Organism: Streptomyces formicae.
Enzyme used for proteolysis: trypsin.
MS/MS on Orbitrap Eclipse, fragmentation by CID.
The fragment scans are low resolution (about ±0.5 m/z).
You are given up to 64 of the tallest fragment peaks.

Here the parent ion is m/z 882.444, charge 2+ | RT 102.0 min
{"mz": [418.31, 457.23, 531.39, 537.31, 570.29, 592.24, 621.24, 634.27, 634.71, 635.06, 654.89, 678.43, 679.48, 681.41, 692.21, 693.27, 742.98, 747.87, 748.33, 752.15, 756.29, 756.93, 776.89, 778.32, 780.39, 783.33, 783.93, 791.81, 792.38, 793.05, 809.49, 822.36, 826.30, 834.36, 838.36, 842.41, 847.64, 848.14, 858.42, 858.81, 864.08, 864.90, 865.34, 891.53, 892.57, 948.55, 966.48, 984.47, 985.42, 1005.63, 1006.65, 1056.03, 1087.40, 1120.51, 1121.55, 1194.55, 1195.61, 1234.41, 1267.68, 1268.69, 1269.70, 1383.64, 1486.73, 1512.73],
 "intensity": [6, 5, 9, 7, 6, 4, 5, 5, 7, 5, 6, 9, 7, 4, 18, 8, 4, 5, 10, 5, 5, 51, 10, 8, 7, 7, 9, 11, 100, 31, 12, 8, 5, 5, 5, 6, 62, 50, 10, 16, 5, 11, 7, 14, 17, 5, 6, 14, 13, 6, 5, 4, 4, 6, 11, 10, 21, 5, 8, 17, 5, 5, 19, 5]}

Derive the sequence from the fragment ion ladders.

The precursor is at m/z 882.444, its charge is 2+, and its neutral mass is 1762.873 Da.

b series, reading in from the N-terminus, initial value a proton (1.007):
b1 418.31: +417.30 = L/I with the terminal +304.21
b2 531.39: +113.08 = L/I
b3 678.43: +147.04 = F
b4 792.38: +113.95 = N
b5 891.53: +99.15 = V
b6 1005.63: +114.10 = N
b7 1120.51: +114.88 = D
b8 1267.68: +147.17 = F
Remainder from the last b ion to MH+ minus water: 478.19 = a gap, not read here

Putting the steps together: (tmtpro)-LLFNVNDF(478.19 Da). This is not a full sequence. Mass does not tell L from I, so L stands for either.

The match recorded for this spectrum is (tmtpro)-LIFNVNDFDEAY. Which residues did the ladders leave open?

DEAY accounts for the 478.19 gap (calc. 478.170).
Its calculated mass is 1762.874 Da, and the precursor gives 1762.873.

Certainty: secure
Annotation: [(418.31, "b1"), (531.39, "b2"), (678.43, "b3"), (792.38, "b4"), (891.53, "b5"), (1005.63, "b6"), (1120.51, "b7"), (1267.68, "b8")]